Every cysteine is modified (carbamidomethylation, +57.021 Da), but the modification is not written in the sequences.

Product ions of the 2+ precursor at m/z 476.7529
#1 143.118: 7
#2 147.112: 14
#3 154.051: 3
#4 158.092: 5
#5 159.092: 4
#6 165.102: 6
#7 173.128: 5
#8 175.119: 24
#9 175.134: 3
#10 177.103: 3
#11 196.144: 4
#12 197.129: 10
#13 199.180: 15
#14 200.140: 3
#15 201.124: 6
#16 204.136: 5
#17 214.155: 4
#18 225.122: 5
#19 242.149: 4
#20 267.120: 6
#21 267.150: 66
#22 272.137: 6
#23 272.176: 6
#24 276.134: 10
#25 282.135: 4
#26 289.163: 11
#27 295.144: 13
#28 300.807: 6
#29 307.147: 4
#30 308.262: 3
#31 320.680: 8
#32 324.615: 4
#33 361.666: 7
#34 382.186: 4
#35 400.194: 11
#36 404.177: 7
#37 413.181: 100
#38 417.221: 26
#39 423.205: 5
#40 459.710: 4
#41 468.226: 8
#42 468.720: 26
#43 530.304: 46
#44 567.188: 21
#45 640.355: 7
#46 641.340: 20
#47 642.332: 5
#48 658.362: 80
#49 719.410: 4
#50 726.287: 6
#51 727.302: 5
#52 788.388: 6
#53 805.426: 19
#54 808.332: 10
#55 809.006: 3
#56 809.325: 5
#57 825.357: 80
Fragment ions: y1 +R (175.12); y2 +N (289.16); y3 +Q (417.22); y4 +I (530.30); y5 +Q (658.36); y6 +F (805.43); b2 +FF (295.14); b3 +Q (423.21); y1-NH3 (158.09); y2-NH3 (272.14); y3-NH3 (400.19); y5-NH3 (641.34); a2 (267.15); int QI-CO (214.16); int QI (242.15); int FQ (276.13)
Proposed sequence: FFQIQNR
Probability: 0.99
Modified residues: none | Chemical formula: C44H65N13O11 | Calculated monoisotopic mass: 951.4926 Da | Precursor error: -1.5 ppm | Explained intensity: 44% | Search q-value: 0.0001 | Precursor neutral mass: 951.491 Da | Order taken from the database: none

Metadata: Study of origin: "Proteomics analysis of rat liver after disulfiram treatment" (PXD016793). Species of origin: Rattus norvegicus. Recorded for this sample: strain: Sprague-Dawley; material: liver; treatment: disulfiram; dose: 100 mg/kg body weight; medium: standard diet; time: 12 weeks. The digesting enzyme was trypsin. Setup: Q Exactive, HCD.